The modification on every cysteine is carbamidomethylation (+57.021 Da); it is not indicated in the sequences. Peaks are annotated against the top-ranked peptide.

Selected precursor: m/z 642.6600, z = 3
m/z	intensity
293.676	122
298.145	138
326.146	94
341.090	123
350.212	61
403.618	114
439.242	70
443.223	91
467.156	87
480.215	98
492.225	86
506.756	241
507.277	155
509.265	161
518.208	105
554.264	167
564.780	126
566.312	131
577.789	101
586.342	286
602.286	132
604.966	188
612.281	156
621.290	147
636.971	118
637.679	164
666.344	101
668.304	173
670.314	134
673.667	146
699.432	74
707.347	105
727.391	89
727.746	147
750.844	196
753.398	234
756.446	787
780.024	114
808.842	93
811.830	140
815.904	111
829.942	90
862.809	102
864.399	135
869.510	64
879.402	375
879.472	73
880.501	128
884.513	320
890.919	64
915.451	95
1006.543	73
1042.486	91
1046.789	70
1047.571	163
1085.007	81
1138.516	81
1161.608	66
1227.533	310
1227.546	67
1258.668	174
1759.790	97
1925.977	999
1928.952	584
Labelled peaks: 586.34 = y4, 293.68 = y4++, 699.43 = y5, 350.21 = y5++, 756.45 = y6, 884.51 = y7, 1047.57 = y8, 1161.61 = y9, 1258.67 = y10, 439.24 = b4, 554.26 = b5, 668.30 = b6, 879.40 = b8, 1042.49 = b9, 1227.55 = b11, 1925.98 = p, 326.15 = internal NPN
Proposed sequence: PPMIDNPNYQGIWKPR
ID confidence: 99%
Modified residues: none | Molecular formula: C88H132N24O23S | Share of listed intensity explained: 39% | Bond coverage: 9 of 15 | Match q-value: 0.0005 | Protein match: Calnexin (Canx, P35564) | Protein's organism: Mus musculus | Neutral mass: 1924.958 Da | Order taken from the database: P1-I4, W13-R16

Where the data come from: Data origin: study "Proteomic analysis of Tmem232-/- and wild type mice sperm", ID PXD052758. The sample originates from Mus musculus. The sample: material: sperm from caudal epididymis; time: 8 weeks old; multiplexed genotypes: Tmem232 knockout and wild type. Enzyme: trypsin. Recorded on timsTOF Pro. Where isotope peaks gave a fragment's charge, it was converted to its singly charged m/z.